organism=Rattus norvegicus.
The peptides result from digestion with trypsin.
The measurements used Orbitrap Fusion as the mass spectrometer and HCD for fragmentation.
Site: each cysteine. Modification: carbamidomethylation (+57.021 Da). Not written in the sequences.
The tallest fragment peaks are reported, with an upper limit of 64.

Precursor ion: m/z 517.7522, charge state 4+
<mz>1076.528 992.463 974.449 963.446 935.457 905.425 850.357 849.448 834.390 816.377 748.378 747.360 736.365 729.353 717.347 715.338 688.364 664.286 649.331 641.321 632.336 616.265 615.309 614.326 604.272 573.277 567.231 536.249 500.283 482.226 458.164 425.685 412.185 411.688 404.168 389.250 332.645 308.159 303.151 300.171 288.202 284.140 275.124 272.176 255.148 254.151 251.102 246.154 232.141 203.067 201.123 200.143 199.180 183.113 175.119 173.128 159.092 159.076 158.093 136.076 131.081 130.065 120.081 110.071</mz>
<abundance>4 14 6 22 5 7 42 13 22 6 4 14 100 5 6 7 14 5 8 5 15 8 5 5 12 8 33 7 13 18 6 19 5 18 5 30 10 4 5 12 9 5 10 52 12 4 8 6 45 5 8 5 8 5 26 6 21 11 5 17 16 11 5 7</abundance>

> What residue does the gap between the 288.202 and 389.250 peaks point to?
The gap amounts to 101.048; the matching residue is threonine (T) at residue mass 101.048.

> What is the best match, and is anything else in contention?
{"HHEYPWILSASDDQTIR": "99%"}

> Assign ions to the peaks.
110.071: immonium H, 131.081: internal SA-28, 136.076: immonium Y, 158.093: y1-17, 159.076: internal SA, 159.092: immonium W, 173.128: internal LS-28, 175.119: y1, 183.113: internal LS-18, 201.123: internal LS, 203.067: internal SD, 272.176: internal WI-28, 275.124: b2, 284.140: internal PW, 288.202: y2, 300.171: internal WI, 308.159: y5-17^2, 332.645: b5^2, 389.250: y3, 404.168: b3, 425.685: b6^2, 482.226: b7^2, 500.283: y4-17, 567.231: b4, 573.277: b9-18^2, 614.326: y5-18, 615.309: y5-17, 632.336: y5, 664.286: b5, 729.353: y6-18, 747.360: y6, 816.377: y7-18, 834.390: y7, 850.357: b6, 905.425: y8, 935.457: a7, 963.446: b7, 974.449: y9-18, 992.463: y9, 1076.528: b8

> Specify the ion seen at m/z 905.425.
Peak m/z 905.425 -> y8: the last 8 residues (ASDDQTIR), charge 1+.